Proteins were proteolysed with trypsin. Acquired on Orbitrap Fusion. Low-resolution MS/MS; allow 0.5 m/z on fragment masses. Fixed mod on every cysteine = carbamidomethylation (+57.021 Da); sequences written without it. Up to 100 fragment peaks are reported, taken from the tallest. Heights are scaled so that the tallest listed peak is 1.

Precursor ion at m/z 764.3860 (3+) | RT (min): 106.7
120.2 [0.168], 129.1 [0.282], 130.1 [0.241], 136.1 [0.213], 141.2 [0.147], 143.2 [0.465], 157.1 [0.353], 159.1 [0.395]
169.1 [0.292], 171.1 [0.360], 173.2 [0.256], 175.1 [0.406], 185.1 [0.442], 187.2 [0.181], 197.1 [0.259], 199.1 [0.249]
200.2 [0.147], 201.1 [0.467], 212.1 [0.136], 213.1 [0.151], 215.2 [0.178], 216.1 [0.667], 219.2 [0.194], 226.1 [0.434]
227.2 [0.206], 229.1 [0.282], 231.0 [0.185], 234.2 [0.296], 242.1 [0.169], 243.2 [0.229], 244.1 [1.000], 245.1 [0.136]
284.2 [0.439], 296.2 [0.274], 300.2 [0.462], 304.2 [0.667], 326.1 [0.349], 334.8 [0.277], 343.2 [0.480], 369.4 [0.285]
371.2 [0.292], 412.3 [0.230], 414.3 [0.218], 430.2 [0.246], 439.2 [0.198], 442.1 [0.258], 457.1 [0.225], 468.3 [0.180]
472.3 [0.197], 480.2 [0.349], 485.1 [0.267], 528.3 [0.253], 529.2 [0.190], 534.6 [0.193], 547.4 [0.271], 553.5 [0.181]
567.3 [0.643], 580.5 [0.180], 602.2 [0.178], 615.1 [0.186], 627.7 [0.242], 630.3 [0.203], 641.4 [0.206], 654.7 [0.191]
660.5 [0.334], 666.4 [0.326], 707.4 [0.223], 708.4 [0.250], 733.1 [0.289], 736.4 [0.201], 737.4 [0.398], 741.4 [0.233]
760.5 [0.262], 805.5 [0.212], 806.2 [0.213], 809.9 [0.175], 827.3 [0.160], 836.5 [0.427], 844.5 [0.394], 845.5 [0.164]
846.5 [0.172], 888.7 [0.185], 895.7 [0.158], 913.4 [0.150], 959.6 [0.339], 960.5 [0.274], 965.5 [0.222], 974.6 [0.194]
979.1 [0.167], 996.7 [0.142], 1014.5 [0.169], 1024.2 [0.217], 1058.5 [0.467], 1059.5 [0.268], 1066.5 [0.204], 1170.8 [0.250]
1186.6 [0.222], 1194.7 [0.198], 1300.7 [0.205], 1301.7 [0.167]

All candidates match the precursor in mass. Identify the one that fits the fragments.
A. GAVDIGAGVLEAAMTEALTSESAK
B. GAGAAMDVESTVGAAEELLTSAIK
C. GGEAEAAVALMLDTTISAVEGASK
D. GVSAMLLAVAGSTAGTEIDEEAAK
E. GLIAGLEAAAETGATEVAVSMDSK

E, namely GLIAGLEAAAETGATEVAVSMDSK. Totals of matched b and y ions: 6 for A, 5 for B, 4 for C, 7 for D and 16 for E.

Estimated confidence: 99%
Ion assignments: 567.3 (y5), 143.2 (a2), 284.2 (b3), 836.5 (y8), 175.1 (y3++), 737.4 (y7), 171.1 (b2), 480.2 (y4), 666.4 (y6), 234.2 (y2), 369.4 (y7++), 129.1 (y1-H2O), 412.3 (b5), 707.4 (b8-H2O), 965.5 (y9), 1066.5 (y10), 1194.7 (y12)